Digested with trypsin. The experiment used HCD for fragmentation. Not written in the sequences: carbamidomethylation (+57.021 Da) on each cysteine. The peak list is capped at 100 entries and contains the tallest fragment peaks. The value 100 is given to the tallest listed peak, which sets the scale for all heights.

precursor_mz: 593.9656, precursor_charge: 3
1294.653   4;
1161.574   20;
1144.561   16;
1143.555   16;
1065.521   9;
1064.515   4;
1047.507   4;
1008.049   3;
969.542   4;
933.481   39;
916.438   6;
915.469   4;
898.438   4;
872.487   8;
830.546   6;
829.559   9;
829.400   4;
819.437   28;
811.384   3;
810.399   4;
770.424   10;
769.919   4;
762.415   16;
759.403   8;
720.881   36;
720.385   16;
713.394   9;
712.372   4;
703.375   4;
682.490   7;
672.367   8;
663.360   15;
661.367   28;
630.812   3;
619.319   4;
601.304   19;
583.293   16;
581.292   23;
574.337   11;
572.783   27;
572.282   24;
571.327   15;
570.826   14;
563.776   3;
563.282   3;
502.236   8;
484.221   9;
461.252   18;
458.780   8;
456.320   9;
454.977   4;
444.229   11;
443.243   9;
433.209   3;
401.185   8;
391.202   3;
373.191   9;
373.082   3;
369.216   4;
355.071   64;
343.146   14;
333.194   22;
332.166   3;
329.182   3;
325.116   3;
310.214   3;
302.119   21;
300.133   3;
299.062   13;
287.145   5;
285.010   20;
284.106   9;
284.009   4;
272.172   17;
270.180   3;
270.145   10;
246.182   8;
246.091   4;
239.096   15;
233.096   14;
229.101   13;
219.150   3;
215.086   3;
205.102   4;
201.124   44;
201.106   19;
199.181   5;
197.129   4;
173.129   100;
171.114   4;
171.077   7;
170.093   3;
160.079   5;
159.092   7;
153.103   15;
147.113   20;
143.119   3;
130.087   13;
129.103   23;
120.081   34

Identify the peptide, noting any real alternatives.
1. SLMTSVPMNGTSIQWK 99%

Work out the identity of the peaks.
m/z 173.129: a2+
m/z 201.124: b2+
m/z 933.481: y8+
m/z 819.437: y7+
m/z 661.367: y5+
m/z 572.783: y10-NH3++
m/z 572.282: y10-H2O++
m/z 129.103: y1-H2O+
m/z 581.292: y10++
m/z 333.194: y2+
m/z 1161.574: y10+
m/z 147.113: y1+
m/z 201.106: PM-CO internal
m/z 601.304: b6-H2O+
m/z 461.252: y3+
m/z 1144.561: y10-H2O+ 13C
m/z 1143.555: y10-H2O+
m/z 762.415: y6+
m/z 343.146: PMN internal
m/z 233.096: MT internal
m/z 130.087: y1-NH3+
m/z 229.101: PM internal
m/z 574.337: y4+
m/z 444.229: y3-NH3+
m/z 443.243: y3-H2O+
m/z 502.236: b5-H2O+
m/z 159.092: imm. W
m/z 915.469: y8-H2O+
m/z 1064.515: y9+
m/z 197.129: VP internal
m/z 829.400: b8-H2O+
m/z 619.319: b6+
m/z 205.102: MT-CO internal
m/z 246.091: MN internal
m/z 332.166: b3+
m/z 215.086: MT-H2O internal
m/z 329.182: SIQ internal
m/z 433.209: b4+

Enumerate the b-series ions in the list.
b2, b3, b4 and b6.

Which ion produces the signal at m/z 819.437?
The signal at m/z 819.437 corresponds to y7+, namely the last 7 residues (GTSIQWK), charge 1+.

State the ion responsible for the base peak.
Peak at m/z 173.129, assigned a2+: the first 2 residues (SL), charge 1+, minus CO.

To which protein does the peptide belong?
Endothelin-1 receptor (EDNRA, P25101), residues 393 to 408.